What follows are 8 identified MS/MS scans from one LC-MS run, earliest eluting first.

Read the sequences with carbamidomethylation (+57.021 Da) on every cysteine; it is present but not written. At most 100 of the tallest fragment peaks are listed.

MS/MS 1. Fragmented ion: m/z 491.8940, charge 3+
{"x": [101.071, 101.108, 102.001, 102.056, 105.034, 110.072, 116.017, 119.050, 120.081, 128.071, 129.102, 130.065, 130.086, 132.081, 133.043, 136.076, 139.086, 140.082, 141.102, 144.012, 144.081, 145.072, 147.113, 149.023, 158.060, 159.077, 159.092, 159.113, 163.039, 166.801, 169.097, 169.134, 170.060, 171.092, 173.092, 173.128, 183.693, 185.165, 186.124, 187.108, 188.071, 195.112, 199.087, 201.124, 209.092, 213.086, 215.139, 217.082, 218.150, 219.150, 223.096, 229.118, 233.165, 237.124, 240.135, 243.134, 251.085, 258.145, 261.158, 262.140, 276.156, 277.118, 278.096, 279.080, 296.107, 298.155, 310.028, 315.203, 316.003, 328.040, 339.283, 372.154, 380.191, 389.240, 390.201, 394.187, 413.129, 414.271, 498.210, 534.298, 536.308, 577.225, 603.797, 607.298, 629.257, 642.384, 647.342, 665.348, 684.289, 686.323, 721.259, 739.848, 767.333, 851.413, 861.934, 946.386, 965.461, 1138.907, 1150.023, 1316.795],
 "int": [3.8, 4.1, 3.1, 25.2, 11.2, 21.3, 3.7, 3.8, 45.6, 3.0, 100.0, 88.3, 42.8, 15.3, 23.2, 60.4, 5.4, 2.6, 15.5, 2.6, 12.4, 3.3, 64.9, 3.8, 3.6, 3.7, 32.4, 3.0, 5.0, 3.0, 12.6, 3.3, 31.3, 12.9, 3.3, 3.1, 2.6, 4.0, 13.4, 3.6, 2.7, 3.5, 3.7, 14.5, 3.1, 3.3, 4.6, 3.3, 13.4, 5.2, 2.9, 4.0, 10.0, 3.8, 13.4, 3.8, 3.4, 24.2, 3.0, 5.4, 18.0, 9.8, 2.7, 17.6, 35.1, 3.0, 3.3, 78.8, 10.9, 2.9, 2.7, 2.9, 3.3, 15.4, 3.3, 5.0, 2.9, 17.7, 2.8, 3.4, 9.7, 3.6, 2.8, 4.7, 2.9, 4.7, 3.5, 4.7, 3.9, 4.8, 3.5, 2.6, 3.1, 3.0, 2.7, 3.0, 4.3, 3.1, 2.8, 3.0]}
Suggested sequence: CYGKNDAEFLEK [0.99]
Interpreted peaks: K immonium at 101.108, E immonium at 102.056, F immonium at 120.081, y1-H2O at 129.102, y1-NH3 at 130.086, a1 at 133.043, Y immonium at 136.076, y1 at 147.113, y2-H2O at 258.145, y2 at 276.156, a2 at 296.107, y3 at 389.240, int. EFL at 390.201, y4 at 536.308, y5-H2O at 647.342, y5 at 665.348, b6-NH3 at 721.259, y7 at 851.413, y8 at 965.461
Probable co-eluting peptide: WKNSDEADLVPAK, charge 3, m/z 491.58; its peaks: y2 at 218.150, y3 at 315.203, y4 at 414.271, y6 at 642.384, b8 at 946.386

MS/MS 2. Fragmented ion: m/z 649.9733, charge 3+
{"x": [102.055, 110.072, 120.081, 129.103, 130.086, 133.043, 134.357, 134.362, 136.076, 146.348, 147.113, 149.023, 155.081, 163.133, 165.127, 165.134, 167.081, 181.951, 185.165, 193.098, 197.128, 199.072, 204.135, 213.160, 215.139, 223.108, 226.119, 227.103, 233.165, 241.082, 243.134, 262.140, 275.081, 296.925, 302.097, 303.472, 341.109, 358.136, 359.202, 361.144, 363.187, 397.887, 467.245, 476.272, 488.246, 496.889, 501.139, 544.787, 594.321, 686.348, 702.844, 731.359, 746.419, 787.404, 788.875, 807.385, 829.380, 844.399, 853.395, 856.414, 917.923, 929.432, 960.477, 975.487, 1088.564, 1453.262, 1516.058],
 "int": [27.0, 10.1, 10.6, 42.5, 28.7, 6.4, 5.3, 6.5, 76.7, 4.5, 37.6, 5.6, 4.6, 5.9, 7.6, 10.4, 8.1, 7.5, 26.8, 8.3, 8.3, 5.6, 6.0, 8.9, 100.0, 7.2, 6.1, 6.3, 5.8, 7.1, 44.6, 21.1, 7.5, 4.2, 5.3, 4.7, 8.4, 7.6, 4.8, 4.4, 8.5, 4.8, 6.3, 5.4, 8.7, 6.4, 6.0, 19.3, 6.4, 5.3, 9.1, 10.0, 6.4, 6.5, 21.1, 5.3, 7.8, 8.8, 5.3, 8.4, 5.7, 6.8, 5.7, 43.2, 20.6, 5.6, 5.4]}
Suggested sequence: LEEDGGCVIGGDRSLQDK [0.99]
Interpreted peaks: E immonium at 102.055, y1-H2O at 129.103, y1-NH3 at 130.086, C(cam) immonium at 133.043, y1 at 147.113, int. VI-CO at 185.165, int. VI at 213.160, a2 at 215.139, b2 at 243.134, y2 at 262.140, int. GGC at 275.081, int. EDG at 302.097, y9 2+ at 488.246, y10 2+ at 544.787, y11 2+ at 594.321, y13 2+ at 702.844, y14 2+ at 731.359, y6 at 746.419, y15 2+ at 788.875, y16-H2O 2+ at 844.399, y16 2+ at 853.395, y17 2+ at 917.923, y9 at 975.487, y10 at 1088.564

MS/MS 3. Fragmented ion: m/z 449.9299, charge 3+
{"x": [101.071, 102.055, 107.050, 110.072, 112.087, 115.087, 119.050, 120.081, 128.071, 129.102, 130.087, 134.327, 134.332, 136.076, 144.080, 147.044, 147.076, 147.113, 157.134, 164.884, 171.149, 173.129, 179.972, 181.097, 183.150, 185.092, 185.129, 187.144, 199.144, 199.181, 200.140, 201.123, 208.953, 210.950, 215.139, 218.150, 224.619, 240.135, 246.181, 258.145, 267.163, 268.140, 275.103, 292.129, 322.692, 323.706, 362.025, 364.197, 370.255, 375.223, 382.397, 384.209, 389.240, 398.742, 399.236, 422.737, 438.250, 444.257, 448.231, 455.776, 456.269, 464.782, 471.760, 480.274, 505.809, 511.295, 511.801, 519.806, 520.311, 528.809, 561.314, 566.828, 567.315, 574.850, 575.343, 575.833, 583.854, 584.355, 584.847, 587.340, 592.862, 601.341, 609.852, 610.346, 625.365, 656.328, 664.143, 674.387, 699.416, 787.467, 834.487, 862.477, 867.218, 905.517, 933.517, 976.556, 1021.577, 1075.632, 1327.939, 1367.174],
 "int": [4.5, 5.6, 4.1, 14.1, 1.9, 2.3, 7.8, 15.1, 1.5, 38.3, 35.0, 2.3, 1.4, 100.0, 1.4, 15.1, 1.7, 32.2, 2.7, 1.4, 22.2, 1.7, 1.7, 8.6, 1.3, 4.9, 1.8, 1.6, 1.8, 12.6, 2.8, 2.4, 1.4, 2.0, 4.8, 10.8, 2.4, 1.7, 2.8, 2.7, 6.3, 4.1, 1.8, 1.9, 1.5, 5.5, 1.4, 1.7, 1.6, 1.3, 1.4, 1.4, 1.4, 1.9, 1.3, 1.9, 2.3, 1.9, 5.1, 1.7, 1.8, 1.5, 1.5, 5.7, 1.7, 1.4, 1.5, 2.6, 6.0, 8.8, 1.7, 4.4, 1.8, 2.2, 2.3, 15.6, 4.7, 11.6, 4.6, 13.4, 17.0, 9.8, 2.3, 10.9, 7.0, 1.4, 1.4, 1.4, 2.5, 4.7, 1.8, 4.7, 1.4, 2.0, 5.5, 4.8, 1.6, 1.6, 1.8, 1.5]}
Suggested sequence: YQRILERLEK [0.99]
Interpreted peaks: Q immonium at 101.071, E immonium at 102.055, R-NH3 immonium at 112.087, y1-H2O at 129.102, y1-NH3 at 130.087, Y immonium at 136.076, y1 at 147.113, b3 2+ at 224.619, y2-H2O at 258.145, b2-NH3 at 275.103, b2 at 292.129, y3 at 389.240, int. LER at 399.236, prec-NH3 3+ at 444.257, b3 at 448.231, b7-NH3 2+ at 471.760, b7 2+ at 480.274, y8-NH3 2+ at 520.311, b4 at 561.314, y9-H2O 2+ at 583.854, y9 2+ at 592.862, b9 2+ at 601.341, prec 2+ at 674.387, y6 at 787.467

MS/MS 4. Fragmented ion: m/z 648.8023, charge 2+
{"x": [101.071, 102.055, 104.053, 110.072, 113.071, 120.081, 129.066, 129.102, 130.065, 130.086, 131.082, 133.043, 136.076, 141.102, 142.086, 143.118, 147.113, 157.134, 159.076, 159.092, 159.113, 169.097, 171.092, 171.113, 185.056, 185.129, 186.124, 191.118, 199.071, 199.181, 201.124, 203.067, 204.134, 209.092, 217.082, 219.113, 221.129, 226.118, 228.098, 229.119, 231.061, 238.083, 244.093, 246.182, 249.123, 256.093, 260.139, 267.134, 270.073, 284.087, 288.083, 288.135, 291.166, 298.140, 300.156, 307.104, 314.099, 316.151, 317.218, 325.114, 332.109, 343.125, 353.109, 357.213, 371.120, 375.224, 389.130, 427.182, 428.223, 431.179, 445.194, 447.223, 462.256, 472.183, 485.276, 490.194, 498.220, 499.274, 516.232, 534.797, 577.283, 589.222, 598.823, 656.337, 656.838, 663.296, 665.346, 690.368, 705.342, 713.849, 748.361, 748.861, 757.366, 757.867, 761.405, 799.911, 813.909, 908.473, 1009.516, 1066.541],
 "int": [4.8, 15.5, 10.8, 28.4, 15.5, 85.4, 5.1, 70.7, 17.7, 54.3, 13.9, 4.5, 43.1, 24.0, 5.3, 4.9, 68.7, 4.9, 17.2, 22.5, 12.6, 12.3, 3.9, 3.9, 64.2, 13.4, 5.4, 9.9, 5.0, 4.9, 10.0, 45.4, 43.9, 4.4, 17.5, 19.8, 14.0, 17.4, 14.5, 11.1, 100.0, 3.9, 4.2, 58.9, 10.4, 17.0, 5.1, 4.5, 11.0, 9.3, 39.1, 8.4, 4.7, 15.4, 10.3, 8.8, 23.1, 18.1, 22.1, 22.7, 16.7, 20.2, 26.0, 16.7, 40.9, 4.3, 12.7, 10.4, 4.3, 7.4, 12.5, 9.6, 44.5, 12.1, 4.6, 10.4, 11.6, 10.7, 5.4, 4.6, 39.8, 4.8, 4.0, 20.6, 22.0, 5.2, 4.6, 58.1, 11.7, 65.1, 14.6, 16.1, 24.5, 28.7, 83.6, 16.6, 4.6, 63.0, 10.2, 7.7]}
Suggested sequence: DDGTFALDSEVK [0.99]
Interpreted peaks: E immonium at 102.055, F immonium at 120.081, y1-H2O at 129.102, y1-NH3 at 130.086, int. GT-CO at 131.082, y1 at 147.113, int. AL-CO at 157.134, int. GT at 159.076, int. AL at 185.129, int. FA-CO at 191.118, int. SE-H2O at 199.071, int. LD-CO at 201.124, a2 at 203.067, int. SE at 217.082, int. FA at 219.113, int. TF-CO at 221.129, int. LD at 229.119, b2 at 231.061, y2 at 246.182, int. TF at 249.123, b3-H2O at 270.073, b3 at 288.083, int. LDS-H2O at 298.140, int. ALD at 300.156, int. DSE-H2O at 314.099, int. LDS at 316.151, int. DSE at 332.109, y3-H2O at 357.213, b4-H2O at 371.120, y3 at 375.224, b4 at 389.130, int. DSEV at 431.179, int. LDSE at 445.194, int. FALD at 447.223, y4 at 462.256, y5 at 577.283, b6-H2O at 589.222, y6 at 690.368, y7 at 761.405, y8 at 908.473, y9 at 1009.516, y10 at 1066.541

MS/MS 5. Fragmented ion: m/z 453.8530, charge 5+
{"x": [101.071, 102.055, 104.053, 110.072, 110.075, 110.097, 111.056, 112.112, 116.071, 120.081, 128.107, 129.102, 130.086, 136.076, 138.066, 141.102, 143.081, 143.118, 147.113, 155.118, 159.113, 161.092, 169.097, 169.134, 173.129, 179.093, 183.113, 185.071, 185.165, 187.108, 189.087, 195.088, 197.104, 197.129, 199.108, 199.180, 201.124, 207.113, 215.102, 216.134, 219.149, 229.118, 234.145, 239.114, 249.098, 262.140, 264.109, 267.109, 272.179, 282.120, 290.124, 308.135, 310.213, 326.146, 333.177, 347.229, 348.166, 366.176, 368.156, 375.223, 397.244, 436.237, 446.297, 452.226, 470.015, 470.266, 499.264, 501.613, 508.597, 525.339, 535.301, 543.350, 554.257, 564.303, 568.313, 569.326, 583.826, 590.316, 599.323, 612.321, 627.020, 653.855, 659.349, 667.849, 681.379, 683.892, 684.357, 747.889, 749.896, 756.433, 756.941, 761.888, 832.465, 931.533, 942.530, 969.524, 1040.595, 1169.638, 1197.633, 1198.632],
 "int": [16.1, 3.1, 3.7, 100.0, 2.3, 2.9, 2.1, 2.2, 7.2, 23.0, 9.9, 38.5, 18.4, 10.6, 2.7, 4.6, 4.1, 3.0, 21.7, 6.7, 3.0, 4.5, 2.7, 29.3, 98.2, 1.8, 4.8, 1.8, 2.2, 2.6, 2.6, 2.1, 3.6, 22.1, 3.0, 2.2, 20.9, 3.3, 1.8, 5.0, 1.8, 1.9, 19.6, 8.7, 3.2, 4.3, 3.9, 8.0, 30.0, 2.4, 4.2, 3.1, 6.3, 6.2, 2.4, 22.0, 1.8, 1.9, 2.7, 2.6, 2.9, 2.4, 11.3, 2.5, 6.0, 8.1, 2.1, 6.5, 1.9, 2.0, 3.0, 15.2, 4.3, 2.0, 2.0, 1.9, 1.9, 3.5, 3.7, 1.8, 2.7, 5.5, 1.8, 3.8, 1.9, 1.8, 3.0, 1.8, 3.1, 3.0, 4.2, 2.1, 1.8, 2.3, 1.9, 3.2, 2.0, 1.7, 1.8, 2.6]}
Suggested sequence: TVSTHEVFLQRLSSHPVLSK [0.90]
Interpreted peaks: Q immonium at 101.071, E immonium at 102.055, H immonium at 110.072, F immonium at 120.081, y1-H2O at 129.102, y1-NH3 at 130.086, y1 at 147.113, int. VS-CO at 159.113, int. ST-CO at 161.092, int. VS-H2O at 169.097, int. PV-CO at 169.134, a2 at 173.129, b2-H2O at 183.113, int. VS at 187.108, int. ST at 189.087, int. PV at 197.129, b2 at 201.124, y2-H2O at 216.134, int. EV at 229.118, y2 at 234.145, int. TH at 239.114, int. HE-H2O at 249.098, int. HE at 267.109, y5 2+ at 272.179, int. STH-H2O at 308.135, int. PVL at 310.213, int. STH at 326.146, y3 at 347.229, int. HEV-H2O at 348.166, int. HEV at 366.176, int. THE at 368.156, y10 3+ at 375.223, int. PVLS at 397.244, y4 at 446.297, y5-H2O at 525.339, y5 at 543.350, y13 2+ at 756.433, y13 2+ isotope at 756.941

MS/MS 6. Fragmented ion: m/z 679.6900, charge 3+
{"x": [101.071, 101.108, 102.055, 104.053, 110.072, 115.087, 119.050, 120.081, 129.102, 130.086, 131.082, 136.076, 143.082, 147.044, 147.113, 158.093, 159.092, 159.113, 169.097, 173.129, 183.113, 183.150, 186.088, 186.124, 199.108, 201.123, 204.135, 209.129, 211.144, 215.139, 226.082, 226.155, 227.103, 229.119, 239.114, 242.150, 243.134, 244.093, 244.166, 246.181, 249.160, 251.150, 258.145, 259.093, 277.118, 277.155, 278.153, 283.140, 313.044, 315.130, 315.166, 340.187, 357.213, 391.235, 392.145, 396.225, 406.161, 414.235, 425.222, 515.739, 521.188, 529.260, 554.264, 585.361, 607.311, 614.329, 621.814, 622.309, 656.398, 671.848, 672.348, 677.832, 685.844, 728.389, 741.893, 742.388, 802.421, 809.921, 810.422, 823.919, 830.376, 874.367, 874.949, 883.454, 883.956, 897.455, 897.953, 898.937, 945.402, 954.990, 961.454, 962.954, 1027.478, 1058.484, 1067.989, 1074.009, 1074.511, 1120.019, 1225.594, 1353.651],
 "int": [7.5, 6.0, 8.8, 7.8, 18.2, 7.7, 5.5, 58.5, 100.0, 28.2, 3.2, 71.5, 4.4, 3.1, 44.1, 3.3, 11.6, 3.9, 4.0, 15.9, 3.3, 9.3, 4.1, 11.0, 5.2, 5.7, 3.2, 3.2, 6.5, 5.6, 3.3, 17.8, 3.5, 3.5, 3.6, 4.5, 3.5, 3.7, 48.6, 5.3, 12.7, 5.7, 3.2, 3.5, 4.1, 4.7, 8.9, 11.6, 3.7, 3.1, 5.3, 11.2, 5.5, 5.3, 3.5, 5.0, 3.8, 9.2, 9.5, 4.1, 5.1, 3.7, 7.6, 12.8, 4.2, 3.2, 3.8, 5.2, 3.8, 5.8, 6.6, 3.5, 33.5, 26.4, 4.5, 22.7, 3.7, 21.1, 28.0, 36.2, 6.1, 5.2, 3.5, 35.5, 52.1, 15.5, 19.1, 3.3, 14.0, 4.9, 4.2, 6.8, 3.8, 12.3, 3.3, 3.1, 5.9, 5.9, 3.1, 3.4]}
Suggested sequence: ASWEERDRVIQIYFPK [0.99]
Interpreted peaks: Q immonium at 101.071, K immonium at 101.108, E immonium at 102.055, F immonium at 120.081, y1-H2O at 129.102, y1-NH3 at 130.086, a2 at 131.082, Y immonium at 136.076, y1 at 147.113, W immonium at 159.092, y2-H2O at 226.155, y2 at 244.166, y3 at 391.235, b8 2+ at 515.739, b10 2+ at 621.814, b11 2+ at 685.844, b12 2+ at 742.388, b13 2+ at 823.919, b7 at 874.367, b14 2+ at 897.455, b14 2+ isotope at 897.953, b10-NH3 at 1225.594, b11-NH3 at 1353.651

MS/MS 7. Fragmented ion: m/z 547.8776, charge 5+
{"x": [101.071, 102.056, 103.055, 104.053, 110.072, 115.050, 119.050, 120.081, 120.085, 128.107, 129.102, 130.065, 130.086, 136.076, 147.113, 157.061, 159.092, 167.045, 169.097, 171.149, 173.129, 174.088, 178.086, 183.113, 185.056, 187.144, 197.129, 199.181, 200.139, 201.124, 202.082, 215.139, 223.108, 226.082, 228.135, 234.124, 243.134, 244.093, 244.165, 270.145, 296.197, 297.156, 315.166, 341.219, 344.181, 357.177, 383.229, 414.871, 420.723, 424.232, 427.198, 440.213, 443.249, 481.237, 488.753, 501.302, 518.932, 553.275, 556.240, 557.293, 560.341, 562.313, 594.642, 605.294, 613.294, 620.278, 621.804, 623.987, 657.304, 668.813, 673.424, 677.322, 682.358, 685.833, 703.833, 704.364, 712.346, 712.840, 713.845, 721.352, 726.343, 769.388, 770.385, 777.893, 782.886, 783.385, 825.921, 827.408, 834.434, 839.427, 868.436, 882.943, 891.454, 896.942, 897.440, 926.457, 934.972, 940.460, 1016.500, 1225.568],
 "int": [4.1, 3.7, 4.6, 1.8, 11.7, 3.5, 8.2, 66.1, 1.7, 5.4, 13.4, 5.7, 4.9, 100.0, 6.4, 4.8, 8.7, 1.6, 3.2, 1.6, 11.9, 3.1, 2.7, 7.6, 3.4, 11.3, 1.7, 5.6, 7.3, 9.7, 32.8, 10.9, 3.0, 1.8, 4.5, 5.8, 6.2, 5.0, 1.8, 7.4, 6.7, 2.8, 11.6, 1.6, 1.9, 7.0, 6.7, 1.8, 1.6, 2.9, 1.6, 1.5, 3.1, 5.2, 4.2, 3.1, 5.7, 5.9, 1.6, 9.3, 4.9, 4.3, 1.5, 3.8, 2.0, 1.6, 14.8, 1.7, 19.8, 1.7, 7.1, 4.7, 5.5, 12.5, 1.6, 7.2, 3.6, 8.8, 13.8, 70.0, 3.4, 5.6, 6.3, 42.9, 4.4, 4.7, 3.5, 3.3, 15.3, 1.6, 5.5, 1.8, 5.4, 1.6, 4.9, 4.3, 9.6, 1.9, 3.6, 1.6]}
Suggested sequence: VTLENFYSNLIAQHEEREMRQK [0.99]
Interpreted peaks: Q immonium at 101.071, E immonium at 102.056, M immonium at 104.053, H immonium at 110.072, F immonium at 120.081, y1-H2O at 129.102, y1-NH3 at 130.086, Y immonium at 136.076, y1 at 147.113, a2 at 173.129, int. SN-CO at 174.088, b2-H2O at 183.113, int. TL-CO at 187.144, int. TL-H2O at 197.129, int. NL-CO at 200.139, b2 at 201.124, int. SN at 202.082, int. TL at 215.139, int. EN-H2O at 226.082, int. NL at 228.135, int. LE at 243.134, int. EN at 244.093, b3-H2O at 296.197, int. SNL-H2O at 297.156, int. SNL at 315.166, int. NLI at 341.219, int. TLE at 344.181, int. LEN at 357.177, y9 3+ at 414.871, y6 2+ at 424.232, b4 at 443.249, y11 3+ at 481.237, y7 2+ at 488.753, y12 3+ at 518.932, y8 2+ at 553.275, b5 at 557.293, y4 at 562.313, y14 3+ at 594.642, y9-NH3 2+ at 613.294, y9 2+ at 621.804, y10-NH3 2+ at 677.322, y10 2+ at 685.833, b6 at 704.364, y11-H2O 2+ at 712.346, y11-NH3 2+ at 712.840, y11 2+ at 721.352, y12 2+ at 777.893, y13-NH3 2+ at 825.921, y13 2+ at 834.434, y14-NH3 2+ at 882.943, y14 2+ at 891.454, y15-NH3 2+ at 926.457, y15 2+ at 934.972, y16 2+ at 1016.500, y9-NH3 at 1225.568

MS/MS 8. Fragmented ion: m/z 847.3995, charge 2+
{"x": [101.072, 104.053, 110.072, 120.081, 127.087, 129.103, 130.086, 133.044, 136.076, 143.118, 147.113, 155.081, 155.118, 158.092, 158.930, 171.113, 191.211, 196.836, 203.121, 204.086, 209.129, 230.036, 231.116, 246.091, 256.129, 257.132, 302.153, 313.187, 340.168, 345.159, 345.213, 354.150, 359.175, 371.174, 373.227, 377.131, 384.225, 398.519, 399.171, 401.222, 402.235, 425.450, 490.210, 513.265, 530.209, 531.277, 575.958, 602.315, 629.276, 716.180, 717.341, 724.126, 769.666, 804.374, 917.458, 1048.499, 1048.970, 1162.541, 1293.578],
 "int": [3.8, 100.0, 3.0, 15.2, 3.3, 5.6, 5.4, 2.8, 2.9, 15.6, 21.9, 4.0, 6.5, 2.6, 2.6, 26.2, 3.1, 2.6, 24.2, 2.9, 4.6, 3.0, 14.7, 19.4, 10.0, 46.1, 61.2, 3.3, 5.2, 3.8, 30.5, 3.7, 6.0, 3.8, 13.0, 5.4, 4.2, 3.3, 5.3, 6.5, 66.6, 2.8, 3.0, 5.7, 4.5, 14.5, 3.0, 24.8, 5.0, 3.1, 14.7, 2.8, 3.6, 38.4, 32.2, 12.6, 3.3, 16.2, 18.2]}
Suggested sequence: GLMVMNMISDAEGPTK [0.99]
Interpreted peaks: M immonium at 104.053, int. GP-CO at 127.087, y1-H2O at 129.103, y1-NH3 at 130.086, a2 at 143.118, y1 at 147.113, int. GP at 155.081, b2 at 171.113, int. MV-CO at 203.121, int. MV at 231.116, int. MN at 246.091, int. GPT at 256.129, b3 at 302.153, int. VMN at 345.159, y3 at 345.213, int. NMI at 359.175, a4 at 373.227, int. MNM at 377.131, y4-H2O at 384.225, b4 at 401.222, y4 at 402.235, y5-H2O at 513.265, y5 at 531.277, y6 at 602.315, b6-NH3 at 629.276, y7 at 717.341, y8 at 804.374, y9 at 917.458, y10 at 1048.499, y11 at 1162.541, y12 at 1293.578

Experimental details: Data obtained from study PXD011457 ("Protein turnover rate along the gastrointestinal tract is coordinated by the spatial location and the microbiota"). Derived from Mus musculus. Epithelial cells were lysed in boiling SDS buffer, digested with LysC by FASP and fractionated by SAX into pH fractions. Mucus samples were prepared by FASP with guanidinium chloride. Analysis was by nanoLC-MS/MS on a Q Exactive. Conditions of this sample: fraction: SAX fraction pH 3. Fragmentation | HCD.